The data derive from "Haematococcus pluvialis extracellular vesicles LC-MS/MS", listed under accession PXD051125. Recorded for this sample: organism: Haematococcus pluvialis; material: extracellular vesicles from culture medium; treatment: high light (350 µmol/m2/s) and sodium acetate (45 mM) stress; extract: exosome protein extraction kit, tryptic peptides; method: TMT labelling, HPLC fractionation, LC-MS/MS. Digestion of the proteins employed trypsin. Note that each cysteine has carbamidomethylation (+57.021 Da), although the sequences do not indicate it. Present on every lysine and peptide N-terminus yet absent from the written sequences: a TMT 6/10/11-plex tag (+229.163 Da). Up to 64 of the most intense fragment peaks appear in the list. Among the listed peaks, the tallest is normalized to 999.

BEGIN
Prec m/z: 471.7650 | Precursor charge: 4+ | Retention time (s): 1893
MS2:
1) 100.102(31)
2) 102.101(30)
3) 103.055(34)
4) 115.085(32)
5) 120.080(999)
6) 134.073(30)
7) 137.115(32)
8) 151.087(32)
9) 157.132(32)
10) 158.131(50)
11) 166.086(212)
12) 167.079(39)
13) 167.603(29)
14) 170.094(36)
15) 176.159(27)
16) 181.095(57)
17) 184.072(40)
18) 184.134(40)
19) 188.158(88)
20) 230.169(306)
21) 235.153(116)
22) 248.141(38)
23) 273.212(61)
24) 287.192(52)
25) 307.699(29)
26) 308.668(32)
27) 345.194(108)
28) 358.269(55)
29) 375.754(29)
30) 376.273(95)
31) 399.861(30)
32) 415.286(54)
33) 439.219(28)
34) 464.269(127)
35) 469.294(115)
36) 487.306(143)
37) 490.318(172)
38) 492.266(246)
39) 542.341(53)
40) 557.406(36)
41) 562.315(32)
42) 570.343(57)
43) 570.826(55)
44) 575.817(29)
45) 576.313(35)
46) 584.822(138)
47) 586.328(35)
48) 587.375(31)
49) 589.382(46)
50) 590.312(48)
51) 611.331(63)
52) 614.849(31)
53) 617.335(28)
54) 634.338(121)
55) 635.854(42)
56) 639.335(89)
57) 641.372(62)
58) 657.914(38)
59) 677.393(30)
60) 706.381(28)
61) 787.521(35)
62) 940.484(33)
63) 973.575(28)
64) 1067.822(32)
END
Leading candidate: DFFDGKEPNK (0.99)
Modifications: only the fixed ones; Elemental formula: C78[13C]12H137N16[15N]3O24; Calculated monoisotopic mass: 1883.0397 Da; Precursor error: -4.7 ppm; Intensity explained: 57%; Backbone bonds with an ion: 7 of 9; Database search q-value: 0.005; Observed mass: 1883.031 Da
Fragment ions:
m/z 120.08: imm(F)
m/z 230.17: whole tag
m/z 345.19: b1+
m/z 376.27: y1+
m/z 415.29: int. GK
m/z 464.27: a2+
m/z 469.29: int. KE-H2O
m/z 487.31: int. KE
m/z 490.32: y2+
m/z 492.27: b2+
m/z 570.34: y3-NH3+
m/z 575.82: b6-H2O++
m/z 576.31: b6-NH3++
m/z 584.82: b6++
m/z 587.38: y3+
m/z 611.33: a3+
m/z 614.85: y7-NH3++
m/z 639.34: b3+